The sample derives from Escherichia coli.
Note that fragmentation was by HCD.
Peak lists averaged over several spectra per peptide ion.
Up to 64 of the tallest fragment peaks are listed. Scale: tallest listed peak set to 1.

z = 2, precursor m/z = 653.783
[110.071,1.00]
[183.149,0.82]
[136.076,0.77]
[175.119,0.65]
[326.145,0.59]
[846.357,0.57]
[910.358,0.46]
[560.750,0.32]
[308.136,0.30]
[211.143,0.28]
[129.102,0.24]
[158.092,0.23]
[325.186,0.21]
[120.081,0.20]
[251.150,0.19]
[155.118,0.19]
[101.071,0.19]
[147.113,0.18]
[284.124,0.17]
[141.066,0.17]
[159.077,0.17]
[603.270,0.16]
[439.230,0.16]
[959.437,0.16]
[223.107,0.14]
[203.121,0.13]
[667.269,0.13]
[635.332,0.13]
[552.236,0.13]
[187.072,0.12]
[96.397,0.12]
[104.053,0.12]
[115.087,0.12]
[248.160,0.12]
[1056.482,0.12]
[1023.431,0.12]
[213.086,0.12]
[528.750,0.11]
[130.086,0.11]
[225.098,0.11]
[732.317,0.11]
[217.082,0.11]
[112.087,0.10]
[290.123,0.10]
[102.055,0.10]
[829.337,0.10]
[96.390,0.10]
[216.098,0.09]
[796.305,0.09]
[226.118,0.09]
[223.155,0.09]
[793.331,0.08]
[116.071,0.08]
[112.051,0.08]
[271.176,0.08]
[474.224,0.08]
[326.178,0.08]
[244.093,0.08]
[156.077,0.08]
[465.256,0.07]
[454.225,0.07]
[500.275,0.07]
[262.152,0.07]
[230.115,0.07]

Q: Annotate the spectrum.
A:
mz,ion
175.119,y1+
262.152,y2+
667.269,y5+
910.358,y7+
560.750,y9++
187.072,b2+
284.124,b3+
158.092,y1-NH3+
474.224,y4-CH4SO+
603.270,y5-CH4SO+
732.317,y6-CH4SO+
846.357,y7-CH4SO+
959.437,y8-CH4SO+
1056.482,y9-CH4SO+
528.750,y9-CH4SO++
552.236,y9-NH3++
159.077,a2+
325.186,PLN internal
454.225,PLNE internal
102.055,Imm-E
104.053,Imm-M
112.087,Imm-R-NH3

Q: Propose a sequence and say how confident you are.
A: ADPLNEEEM(ox)SR
P(correct): 99%

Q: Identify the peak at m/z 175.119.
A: You are looking at y1+ at m/z 175.119, which corresponds to the last residue (R), charge 1+.

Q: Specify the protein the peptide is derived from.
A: Cytochrome c-type biogenesis protein CcmH (ccmH, P0ABM9), residues 196 to 206.

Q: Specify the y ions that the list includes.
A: y1, y2, y5, y7 and y9.

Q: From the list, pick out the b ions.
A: b2 and b3.